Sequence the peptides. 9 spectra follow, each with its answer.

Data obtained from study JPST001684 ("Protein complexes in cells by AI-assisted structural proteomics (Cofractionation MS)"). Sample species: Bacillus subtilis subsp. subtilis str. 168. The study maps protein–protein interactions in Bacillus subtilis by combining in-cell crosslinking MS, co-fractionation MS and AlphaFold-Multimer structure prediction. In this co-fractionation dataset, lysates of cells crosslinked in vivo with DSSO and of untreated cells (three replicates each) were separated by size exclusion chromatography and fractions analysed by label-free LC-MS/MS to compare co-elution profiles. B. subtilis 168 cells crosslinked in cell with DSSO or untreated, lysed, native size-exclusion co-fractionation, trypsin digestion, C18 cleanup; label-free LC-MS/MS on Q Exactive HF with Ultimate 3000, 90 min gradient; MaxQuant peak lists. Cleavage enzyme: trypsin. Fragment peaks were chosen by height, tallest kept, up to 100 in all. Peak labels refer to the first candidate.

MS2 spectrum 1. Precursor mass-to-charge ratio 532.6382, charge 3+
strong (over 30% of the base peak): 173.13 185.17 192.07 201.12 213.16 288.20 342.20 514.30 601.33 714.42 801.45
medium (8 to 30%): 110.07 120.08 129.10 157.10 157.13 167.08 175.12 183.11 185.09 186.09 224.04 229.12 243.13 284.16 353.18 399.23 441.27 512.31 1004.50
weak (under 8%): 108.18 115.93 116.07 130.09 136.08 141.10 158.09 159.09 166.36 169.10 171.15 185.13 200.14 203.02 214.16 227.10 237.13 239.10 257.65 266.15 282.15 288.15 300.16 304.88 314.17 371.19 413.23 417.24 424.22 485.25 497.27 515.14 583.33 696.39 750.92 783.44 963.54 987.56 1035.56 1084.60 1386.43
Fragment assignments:
| m/z | ion |
|---|---|
| 601.33 | y5 |
| 185.17 | a2 |
| 514.30 | y4 |
| 801.45 | y7 |
| 288.20 | y2 |
| 213.16 | b2 |
| 342.20 | b3 |
| 173.13 | internal-SL-CO |
| 714.42 | y6 |
| 201.12 | internal-SL |
| 175.12 | y1 |
| 512.31 | b5 |
| 185.09 | internal-PS |
| 167.08 | internal-PS-H2O |
| 229.12 | internal-EV |
| 243.13 | internal-IE |
| 441.27 | b4 |
| 157.10 | internal-PS-CO |
| 284.16 | internal-PSV |
| 183.11 | internal-SL-H2O |
| 266.15 | internal-PSV-H2O |
| 417.24 | y3 |
| 141.10 | internal-AP-CO |
| 497.27 | y4-NH3 |
| 257.65 | y4²⁺ |
| 300.16 | internal-EVA |
| 783.44 | y7-H2O |
| 1084.60 | y10 |
| 987.56 | y9 |
| 696.39 | b7 |
| 371.19 | internal-PSVS |
| 158.09 | y1-NH3 |
| 227.10 | internal-PE |
| 282.15 | internal-EVA-H2O |
| 214.16 | b2 isotope |
| 169.10 | internal-AP |
| 583.33 | y5-H2O |
| 288.15 | internal-SLS |
Peptide candidates:
* VIEVAPSVSLSPELR (99%)
Precursor neutral mass: 1594.893 Da

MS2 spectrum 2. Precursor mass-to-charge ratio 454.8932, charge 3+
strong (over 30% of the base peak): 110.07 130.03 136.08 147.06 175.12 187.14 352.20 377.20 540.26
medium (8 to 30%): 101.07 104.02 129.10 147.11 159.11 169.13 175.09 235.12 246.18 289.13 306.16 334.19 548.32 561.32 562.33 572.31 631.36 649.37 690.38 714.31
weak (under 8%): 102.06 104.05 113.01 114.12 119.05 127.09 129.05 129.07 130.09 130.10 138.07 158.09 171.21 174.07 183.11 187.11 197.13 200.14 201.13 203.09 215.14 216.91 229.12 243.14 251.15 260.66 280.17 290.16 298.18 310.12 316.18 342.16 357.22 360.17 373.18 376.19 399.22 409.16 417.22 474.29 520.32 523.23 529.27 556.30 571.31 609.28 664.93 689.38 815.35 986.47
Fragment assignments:
| m/z | ion |
|---|---|
| 136.08 | Imm-Y |
| 377.20 | y3 |
| 352.20 | b3 |
| 540.26 | y4 |
| 175.12 | y1 |
| 110.07 | Imm-H |
| 187.14 | a2 |
| 631.36 | b6-H2O |
| 714.31 | y5 |
| 306.16 | y2 |
| 334.19 | b3-H2O |
| 289.13 | y2-NH3 |
| 548.32 | b5 |
| 235.12 | internal-HP |
| 649.37 | b6 |
| 175.09 | internal-AM-CO |
| 316.18 | b6-H2O²⁺ |
| 280.17 | internal-PVT-H2O |
| 215.14 | b2 |
| 158.09 | y1-NH3 |
| 251.15 | internal-IH |
| 298.18 | internal-PVT |
| 183.11 | internal-VT-H2O |
| 201.13 | internal-VT |
| 815.35 | y6 |
| 203.09 | internal-AM |
| 197.13 | b2-H2O |
| 409.16 | internal-C[+71.0371]YA |
| 520.32 | a5 |
| 986.47 | b8 |
| 360.17 | y3-NH3 |
| 523.23 | y4-NH3 |
| 104.05 | Imm-M |
Peptide candidates:
* TIHPVTC[+71.0371]YAMR (90%)
Precursor neutral mass: 1361.658 Da

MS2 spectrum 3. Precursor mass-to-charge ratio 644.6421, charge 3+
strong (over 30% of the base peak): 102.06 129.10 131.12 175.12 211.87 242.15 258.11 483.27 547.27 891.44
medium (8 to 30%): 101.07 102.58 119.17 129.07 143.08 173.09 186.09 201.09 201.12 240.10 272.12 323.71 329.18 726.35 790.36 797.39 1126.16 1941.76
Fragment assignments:
| m/z | ion |
|---|---|
| 547.27 | y4 |
| 483.27 | y4-CH4SO |
| 102.06 | Imm-E |
| 175.12 | y1 |
| 242.15 | b2 |
| 329.18 | b3 |
| 797.39 | y7-CH4SO |
| 101.07 | Imm-Q |
| 272.12 | internal-AEA |
| 790.36 | y6 |
Peptide candidates:
* LQSLQETAEAANEPM(+15.99)QR (90%)
Precursor neutral mass: 1930.904 Da

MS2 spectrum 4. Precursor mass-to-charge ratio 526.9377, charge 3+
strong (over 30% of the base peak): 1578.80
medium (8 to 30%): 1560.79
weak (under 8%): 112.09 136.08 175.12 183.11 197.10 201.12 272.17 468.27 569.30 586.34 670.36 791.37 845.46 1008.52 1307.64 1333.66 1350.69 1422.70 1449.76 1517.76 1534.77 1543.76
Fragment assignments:
| m/z | ion |
|---|---|
| 1578.80 | prec |
| 1333.66 | y12-NH3 |
| 1449.76 | y13 |
| 201.12 | a2 |
| 468.27 | y4-NH3 |
| 1008.52 | y9 |
| 272.17 | y2 |
| 845.46 | y8 |
| 586.34 | y5 |
| 175.12 | y1 |
| 1350.69 | y12 |
| 136.08 | Imm-Y |
| 670.36 | y6-NH3 |
| 1307.64 | b12 |
| 112.09 | Imm-R-NH3 |
| 791.37 | b7 |
Peptide candidates:
* EVGREYGTTTGRPR (99%)
Precursor neutral mass: 1577.791 Da

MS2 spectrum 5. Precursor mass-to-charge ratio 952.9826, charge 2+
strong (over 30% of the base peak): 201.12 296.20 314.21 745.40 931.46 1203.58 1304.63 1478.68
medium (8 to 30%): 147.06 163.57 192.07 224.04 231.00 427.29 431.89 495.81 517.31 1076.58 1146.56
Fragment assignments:
| m/z | ion |
|---|---|
| 296.20 | b3-H2O |
| 745.40 | y7 |
| 1304.63 | y13 |
| 931.46 | y9 |
| 1203.58 | y12 |
| 1478.68 | y14 |
| 314.21 | b3 |
| 201.12 | b2 |
| 517.31 | y5 |
| 1146.56 | y11 |
| 427.29 | b4 |
Peptide candidates:
* VTILC[+71.0371]TGSQGEPMAALSR (90%)
Precursor neutral mass: 1903.951 Da

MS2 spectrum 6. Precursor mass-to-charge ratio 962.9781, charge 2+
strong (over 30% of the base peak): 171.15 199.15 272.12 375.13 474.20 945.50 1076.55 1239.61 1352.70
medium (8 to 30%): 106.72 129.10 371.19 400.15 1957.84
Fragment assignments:
| m/z | ion |
|---|---|
| 171.15 | a2 |
| 1239.61 | y10 |
| 945.50 | y8 |
| 199.15 | b2 |
| 1076.55 | y9 |
| 1352.70 | y11 |
| 375.13 | internal-GDMA |
| 371.19 | b4 |
| 129.10 | y1-H2O |
Peptide candidates:
* VVGDMALYMVQNNLTEK (90%)
Precursor neutral mass: 1923.942 Da

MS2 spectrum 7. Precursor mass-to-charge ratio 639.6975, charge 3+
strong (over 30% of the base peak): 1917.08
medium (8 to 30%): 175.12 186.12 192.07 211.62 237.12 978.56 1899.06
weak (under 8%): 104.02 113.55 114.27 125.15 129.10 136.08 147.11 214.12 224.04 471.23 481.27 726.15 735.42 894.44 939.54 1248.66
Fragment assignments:
| m/z | ion |
|---|---|
| 1917.08 | prec |
| 978.56 | y8 |
| 175.12 | y1 |
| 735.42 | y6 |
| 471.23 | b4 |
| 939.54 | b8 |
| 481.27 | y8-NH3²⁺ |
Peptide candidates:
* QRADLLIESRPVLHNR (90%)
Precursor neutral mass: 1916.071 Da

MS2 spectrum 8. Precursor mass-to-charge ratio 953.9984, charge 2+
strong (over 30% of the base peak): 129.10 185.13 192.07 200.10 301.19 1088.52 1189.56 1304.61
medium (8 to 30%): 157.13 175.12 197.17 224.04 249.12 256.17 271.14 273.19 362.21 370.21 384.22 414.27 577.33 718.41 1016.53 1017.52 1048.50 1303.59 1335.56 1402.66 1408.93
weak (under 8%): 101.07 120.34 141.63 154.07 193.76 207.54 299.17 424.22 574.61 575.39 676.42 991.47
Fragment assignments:
| m/z | ion |
|---|---|
| 1088.52 | y10 |
| 1304.61 | y12 |
| 1189.56 | y11 |
| 718.41 | b6 |
| 175.12 | y1 |
| 362.21 | internal-ITF |
| 991.47 | y9 |
Peptide candidates:
* KITFLDTPGHAAFTTMR (90%)
Precursor neutral mass: 1905.982 Da

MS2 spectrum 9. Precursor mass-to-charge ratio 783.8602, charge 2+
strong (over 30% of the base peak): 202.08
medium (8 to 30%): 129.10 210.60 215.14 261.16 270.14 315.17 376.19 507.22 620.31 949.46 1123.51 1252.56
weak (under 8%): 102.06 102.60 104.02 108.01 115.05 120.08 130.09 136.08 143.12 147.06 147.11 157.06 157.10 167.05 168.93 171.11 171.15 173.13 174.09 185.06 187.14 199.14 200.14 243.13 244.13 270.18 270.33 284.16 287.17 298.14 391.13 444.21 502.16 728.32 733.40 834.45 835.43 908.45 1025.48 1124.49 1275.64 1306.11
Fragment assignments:
| m/z | ion |
|---|---|
| 202.08 | b2 |
| 507.22 | y4 |
| 261.16 | y2 |
| 315.17 | b3 |
| 1252.56 | y10 |
| 1123.51 | y9 |
| 376.19 | y3 |
| 129.10 | y1-H2O |
| 215.14 | internal-TL |
| 949.46 | y8 |
| 620.31 | y5 |
| 147.11 | y1 |
| 185.06 | b2-NH3 |
| 243.13 | internal-IE |
| 834.45 | y7 |
| 287.17 | a3 |
| 130.09 | y1-NH3 |
| 244.13 | y2-NH3 |
| 174.09 | a2 |
| 444.21 | b4 |
| 187.14 | internal-TL-CO |
| 733.40 | y6 |
| 102.06 | Imm-E |
| 298.14 | b3-NH3 |
Peptide candidates:
* SNIEC[+71.0371]DTLIMDNK (90%)
Precursor neutral mass: 1565.706 Da